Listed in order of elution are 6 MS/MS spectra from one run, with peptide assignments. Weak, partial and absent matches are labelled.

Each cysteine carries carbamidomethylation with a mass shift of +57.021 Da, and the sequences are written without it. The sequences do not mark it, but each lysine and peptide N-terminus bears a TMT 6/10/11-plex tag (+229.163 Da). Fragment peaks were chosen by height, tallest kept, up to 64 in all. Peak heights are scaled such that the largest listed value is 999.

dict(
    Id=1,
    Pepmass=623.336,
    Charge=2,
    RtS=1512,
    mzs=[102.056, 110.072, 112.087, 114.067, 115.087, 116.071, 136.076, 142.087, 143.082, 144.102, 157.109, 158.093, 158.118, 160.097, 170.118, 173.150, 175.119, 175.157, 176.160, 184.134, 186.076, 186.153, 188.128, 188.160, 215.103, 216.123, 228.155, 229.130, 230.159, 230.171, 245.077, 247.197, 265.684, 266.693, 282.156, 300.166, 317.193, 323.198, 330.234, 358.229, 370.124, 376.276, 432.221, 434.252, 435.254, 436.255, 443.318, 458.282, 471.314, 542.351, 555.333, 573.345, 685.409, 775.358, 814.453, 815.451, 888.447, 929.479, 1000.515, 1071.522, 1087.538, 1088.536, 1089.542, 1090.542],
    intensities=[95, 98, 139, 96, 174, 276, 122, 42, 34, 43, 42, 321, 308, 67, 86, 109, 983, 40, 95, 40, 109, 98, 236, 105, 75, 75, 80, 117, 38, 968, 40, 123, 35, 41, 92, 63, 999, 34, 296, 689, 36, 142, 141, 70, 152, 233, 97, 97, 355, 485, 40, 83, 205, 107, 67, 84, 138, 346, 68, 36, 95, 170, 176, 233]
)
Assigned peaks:
317.193,y_3
175.119,y_1
230.171,intact tag
358.229,b_1
542.351,b_3
471.314,b_2
929.479,b_6
158.093,y_1-NH3
330.234,a_1
685.409,b_4
115.087,int(AA-CO)
432.221,y_4
112.087,R-NH3 immonium
888.447,y_8
229.130,y_2-NH3
775.358,y_7
443.318,a_2
102.056,E immonium
215.103,int(AE[Methyl])
1000.515,b_7
814.453,b_5
300.166,y_3-NH3
157.109,y_1-H2O
245.077,int(ED)
143.082,int(AA)
Proposed peptide: QLAE[Methyl]EDAAR - very likely
Calculated monoisotopic mass: 1244.6564 Da
Protein match: Plectin (Plec, Q9QXS1)
Species: Mus musculus

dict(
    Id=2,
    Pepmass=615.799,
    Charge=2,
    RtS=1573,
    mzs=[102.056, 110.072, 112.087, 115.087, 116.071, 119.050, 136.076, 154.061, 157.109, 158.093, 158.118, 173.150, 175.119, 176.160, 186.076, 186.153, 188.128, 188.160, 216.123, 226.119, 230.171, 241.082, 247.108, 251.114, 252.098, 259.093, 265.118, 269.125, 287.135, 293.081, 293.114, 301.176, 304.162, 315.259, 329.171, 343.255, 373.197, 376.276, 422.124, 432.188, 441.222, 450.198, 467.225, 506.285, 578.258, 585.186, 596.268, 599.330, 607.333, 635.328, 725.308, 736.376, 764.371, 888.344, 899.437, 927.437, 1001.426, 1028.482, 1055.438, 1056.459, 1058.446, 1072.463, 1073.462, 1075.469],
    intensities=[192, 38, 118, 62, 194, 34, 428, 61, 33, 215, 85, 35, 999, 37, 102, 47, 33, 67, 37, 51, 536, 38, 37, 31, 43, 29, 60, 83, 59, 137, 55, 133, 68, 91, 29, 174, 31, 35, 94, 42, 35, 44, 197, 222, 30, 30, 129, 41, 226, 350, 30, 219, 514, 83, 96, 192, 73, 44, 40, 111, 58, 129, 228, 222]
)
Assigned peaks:
175.119,y_1
230.171,intact tag
764.371,b_4
136.076,Y immonium
635.328,b_3
607.333,a_3
506.285,b_2
736.376,a_4
158.093,y_1-NH3
467.225,y_3
102.056,E immonium
927.437,b_5
343.255,b_1
293.081,int(M[Dioxidation]E)
596.268,y_4
112.087,R-NH3 immonium
899.437,a_5
422.124,int(M[Dioxidation]EE)
315.259,a_1
888.344,y_6
304.162,y_2
265.118,int(EY-CO)
287.135,y_2-NH3
293.114,int(EY)
450.198,y_3-NH3
241.082,int(EE-H2O)
157.109,y_1-H2O
578.258,y_4-H2O
725.308,y_5
585.186,int(M[Dioxidation]EEY)
259.093,int(EE)
Proposed peptide: LM[Dioxidation]EEYER - very likely
Calculated monoisotopic mass: 1229.5801 Da
Protein match: Alpha-actinin-2 (Actn2, Q9JI91)
Species: Mus musculus

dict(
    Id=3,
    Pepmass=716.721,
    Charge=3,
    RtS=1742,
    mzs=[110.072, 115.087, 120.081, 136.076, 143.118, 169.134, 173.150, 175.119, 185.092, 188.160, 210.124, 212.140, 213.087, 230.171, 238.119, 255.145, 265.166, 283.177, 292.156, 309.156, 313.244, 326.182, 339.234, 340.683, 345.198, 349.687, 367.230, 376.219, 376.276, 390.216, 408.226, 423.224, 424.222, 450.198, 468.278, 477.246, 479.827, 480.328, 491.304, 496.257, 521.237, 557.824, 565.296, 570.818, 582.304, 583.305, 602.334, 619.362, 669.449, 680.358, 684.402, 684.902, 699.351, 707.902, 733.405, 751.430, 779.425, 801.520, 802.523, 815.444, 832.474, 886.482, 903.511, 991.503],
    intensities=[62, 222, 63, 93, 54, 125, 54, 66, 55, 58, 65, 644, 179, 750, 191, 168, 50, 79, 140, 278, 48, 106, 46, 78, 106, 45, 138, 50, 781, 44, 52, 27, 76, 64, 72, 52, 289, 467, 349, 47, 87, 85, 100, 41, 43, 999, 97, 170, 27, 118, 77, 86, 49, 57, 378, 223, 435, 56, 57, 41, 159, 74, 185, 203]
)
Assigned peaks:
583.305,b_3
376.276,y_1
230.171,intact tag
779.425,b_5
733.405,y_4
491.304,y_2
751.430,a_5
991.503,b_7
903.511,y_6
213.087,int(DP)
619.362,y_3
832.474,y_5
292.156,b_3++
367.230,b_1
680.358,b_4
565.296,b_3-H2O
602.334,y_3-NH3
340.683,b_4++
886.482,y_6-NH3
468.278,b_2
110.072,H immonium
185.092,int(DP-CO)
408.226,y_5-NH3++
496.257,b_7++
339.234,a_1
390.216,b_5++
815.444,y_5-NH3
Proposed peptide: HTDPVPDPRAVNQDK isolated at M+1 - very likely
Calculated monoisotopic mass: 2146.1537 Da

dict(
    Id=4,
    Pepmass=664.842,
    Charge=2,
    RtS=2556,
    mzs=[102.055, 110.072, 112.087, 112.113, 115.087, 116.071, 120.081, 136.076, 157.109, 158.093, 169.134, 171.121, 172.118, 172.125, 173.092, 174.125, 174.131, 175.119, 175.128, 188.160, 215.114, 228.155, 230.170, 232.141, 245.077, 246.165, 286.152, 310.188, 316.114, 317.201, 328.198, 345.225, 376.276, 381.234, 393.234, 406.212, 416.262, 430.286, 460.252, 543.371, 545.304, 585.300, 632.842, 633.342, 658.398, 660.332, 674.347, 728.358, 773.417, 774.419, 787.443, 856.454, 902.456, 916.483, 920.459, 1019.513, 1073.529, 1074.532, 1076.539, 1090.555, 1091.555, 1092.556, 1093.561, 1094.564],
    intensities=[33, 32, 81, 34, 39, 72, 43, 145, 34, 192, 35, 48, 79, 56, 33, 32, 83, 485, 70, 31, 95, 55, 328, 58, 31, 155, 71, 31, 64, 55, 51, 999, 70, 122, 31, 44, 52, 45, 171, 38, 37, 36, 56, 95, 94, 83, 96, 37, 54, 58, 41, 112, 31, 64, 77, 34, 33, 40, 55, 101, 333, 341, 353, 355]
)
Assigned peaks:
345.225,y_3
175.119,y_1
230.170,intact tag
158.093,y_1-NH3
460.252,y_4
136.076,Y immonium
215.114,y_2-NH3
660.332,y_6
112.087,R-NH3 immonium
316.114,int(AED)
232.141,y_2
773.417,y_7
328.198,y_3-NH3
157.109,y_1-H2O
102.055,E immonium
393.234,b_1
Proposed peptide: YM[Dioxidation]IAEDLGR - very likely
Calculated monoisotopic mass: 1327.6645 Da
Protein match: Titin (Ttn, A2ASS6)
Species: Mus musculus

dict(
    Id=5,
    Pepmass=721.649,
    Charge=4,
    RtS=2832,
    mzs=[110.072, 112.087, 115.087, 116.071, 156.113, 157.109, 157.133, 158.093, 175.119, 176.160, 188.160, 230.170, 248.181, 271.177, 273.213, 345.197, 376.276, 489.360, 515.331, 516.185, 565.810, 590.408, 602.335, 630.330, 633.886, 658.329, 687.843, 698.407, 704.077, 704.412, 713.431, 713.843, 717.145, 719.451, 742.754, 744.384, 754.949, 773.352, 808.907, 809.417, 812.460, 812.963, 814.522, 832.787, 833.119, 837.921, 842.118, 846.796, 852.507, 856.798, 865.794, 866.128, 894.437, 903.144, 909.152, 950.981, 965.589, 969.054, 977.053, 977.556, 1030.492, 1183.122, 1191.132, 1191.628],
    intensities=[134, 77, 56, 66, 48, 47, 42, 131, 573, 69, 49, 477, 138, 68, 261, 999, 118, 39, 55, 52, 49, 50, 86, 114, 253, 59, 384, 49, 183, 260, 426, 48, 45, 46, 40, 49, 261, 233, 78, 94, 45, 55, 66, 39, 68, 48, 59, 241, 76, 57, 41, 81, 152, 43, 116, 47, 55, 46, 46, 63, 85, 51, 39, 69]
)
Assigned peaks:
345.197,b_1
175.119,y_1
230.170,intact tag
713.431,y_7
687.843,b_8++
754.949,y_14++
704.412,y_17+++ iso1
633.886,y_12++
846.796,y_21+++
773.352,b_5
704.077,y_17+++
894.437,b_12++
158.093,y_1-NH3
630.330,b_7++
602.335,int(EDK)
866.128,b_20+++ iso1
808.907,b_10++
112.087,R-NH3 immonium
852.507,y_8-NH3
271.177,y_2-NH3
842.118,b_19+++
658.329,b_4
965.589,y_9-NH3
515.331,y_5
812.963,y_15++ iso1
565.810,b_6++
698.407,y_13++
744.384,b_9++
950.981,b_13++
157.109,y_1-H2O
717.145,p-NH3++++
812.460,y_15++
865.794,b_20+++
Proposed peptide: DPSEDKEDIEGNLLRPTGVALR isolated at M+1 - near certain
Calculated monoisotopic mass: 2881.5551 Da
Protein match: Dysferlin (Dysf, Q9ESD7)
Species: Mus musculus

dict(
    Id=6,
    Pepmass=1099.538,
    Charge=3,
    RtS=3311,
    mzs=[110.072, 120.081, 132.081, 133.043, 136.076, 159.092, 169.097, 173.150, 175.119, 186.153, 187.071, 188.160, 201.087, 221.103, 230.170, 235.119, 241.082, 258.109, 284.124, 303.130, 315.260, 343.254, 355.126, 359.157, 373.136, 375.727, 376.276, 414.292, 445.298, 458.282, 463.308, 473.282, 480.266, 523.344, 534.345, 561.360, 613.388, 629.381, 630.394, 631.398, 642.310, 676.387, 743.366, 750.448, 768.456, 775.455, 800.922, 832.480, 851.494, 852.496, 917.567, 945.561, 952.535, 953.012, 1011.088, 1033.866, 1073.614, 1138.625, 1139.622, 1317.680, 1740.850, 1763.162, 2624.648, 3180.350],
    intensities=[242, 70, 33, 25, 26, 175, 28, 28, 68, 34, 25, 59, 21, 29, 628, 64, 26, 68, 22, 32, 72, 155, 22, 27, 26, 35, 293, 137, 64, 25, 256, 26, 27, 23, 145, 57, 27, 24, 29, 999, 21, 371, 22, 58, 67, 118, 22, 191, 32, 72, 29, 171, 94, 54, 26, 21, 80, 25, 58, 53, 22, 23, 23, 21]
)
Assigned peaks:
631.398,y_4
230.170,intact tag
676.387,b_4
376.276,y_1
463.308,y_2
110.072,H immonium
832.480,b_6
159.092,W immonium
945.561,b_7
343.254,b_1
534.345,y_3
414.292,b_2
775.455,b_5
952.535,y_7-CH4SO
1073.614,b_8
315.260,a_1
852.496,y_6-CH4SO iso1
120.081,F immonium
258.109,int(QE)
768.456,y_5
445.298,y_2-H2O
235.119,int(HP)
1139.622,y_8-CH4SO iso1
750.448,y_5-H2O
561.360,b_3
1317.680,b_10
375.727,y_5-H2O++
851.494,y_6-CH4SO
917.567,a_7
169.097,int(PA)
359.157,int(ATGE)
613.388,y_4-H2O
373.136,int(QED)
187.071,int(DA)
133.043,C(cam) immonium
1138.625,y_8-CH4SO
355.126,int(QED-H2O)
201.087,int(EA)
Proposed peptide: LAFDVGLQEDATGEACWWTM[Oxidation]HPASK isolated at M+2 - likely or LAFDVGLQEDATGEACWW[Oxidation]TMHPASK isolated at M+2 - long shot or LAFDVGLQEDATGEACW[Oxidation]WTMHPASK isolated at M+2 - long shot
Protein match: Ryanodine receptor 1 (Ryr1, E9PZQ0)
Species: Mus musculus

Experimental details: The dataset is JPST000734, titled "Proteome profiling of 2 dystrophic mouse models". The sample analysed here came from Mus musculus. Sample conditions: strain: C57BL/6 background; material: tibialis anterior muscle; health: mixed: healthy and Duchenne muscular dystrophy models; time: 80 weeks of age; multiplexed genotypes: wild type, mdx, mdx52 (3 mice each); fraction: IEF fraction 37. The proteins had been digested by trypsin. MS/MS on Q Exactive, fragmentation by HCD.